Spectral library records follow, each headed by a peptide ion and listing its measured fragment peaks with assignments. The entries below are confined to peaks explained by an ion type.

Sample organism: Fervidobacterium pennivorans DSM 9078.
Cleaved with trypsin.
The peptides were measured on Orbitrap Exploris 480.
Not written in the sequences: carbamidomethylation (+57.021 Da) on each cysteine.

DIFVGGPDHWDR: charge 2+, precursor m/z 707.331
939.41 ... 100 "y8"; 120.08 ... 75 "imm. F"; 201.12 ... 61 "a2"; 229.12 ... 58 "b2"; 1038.47 ... 34 "y9"; 613.28 ... 32 "y4"; 376.19 ... 28 "b3"; 219.15 ... 21 "int. FV-CO"
470.21 ... 20 "y8 2+"; 882.38 ... 20 "y7"; 175.12 ... 18 "y1"; 1185.54 ... 17 "y10"; 519.74 ... 15 "y9 2+"; 825.36 ... 14 "y6"; 593.28 ... 10 "y10 2+"; 441.70 ... 8 "y7 2+"
476.22 ... 7 "y3"; 922.38 ... 6 "y8-NH3"; 247.14 ... 5 "int. FV"; 290.15 ... 4 "y2"; 413.18 ... 4 "y6 2+"; 921.40 ... 3 "y8-H2O"; 1021.45 ... 3 "y9-NH3"; 304.16 ... 2 "int. FVG"
233.17 ... 2 "int. IF-CO"; 261.16 ... 2 "int. IF"
Probability: 0.99

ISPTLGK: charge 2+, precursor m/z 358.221
129.10 ... 100 "y1-H2O"; 147.11 ... 98 "y1"; 515.32 ... 95 "y5"; 173.13 ... 88 "a2"; 201.12 ... 63 "b2"; 258.16 ... 59 "y5 2+"; 602.35 ... 53 "y6"; 130.09 ... 41 "y1-NH3"
317.22 ... 41 "y3"; 204.13 ... 37 "y2"; 418.27 ... 31 "y4"; 199.11 ... 19 "int. PT"; 181.10 ... 16 "int. PT-H2O"; 143.12 ... 14 "int. LG-CO"; 497.31 ... 13 "y5-H2O"; 171.11 ... 12 "int. LG"
183.11 ... 12 "b2-H2O"; 186.12 ... 11 "y2-H2O"; 369.21 ... 9 "int. PTLG"; 381.21 ... 8 "b4-H2O"
Probability: 0.99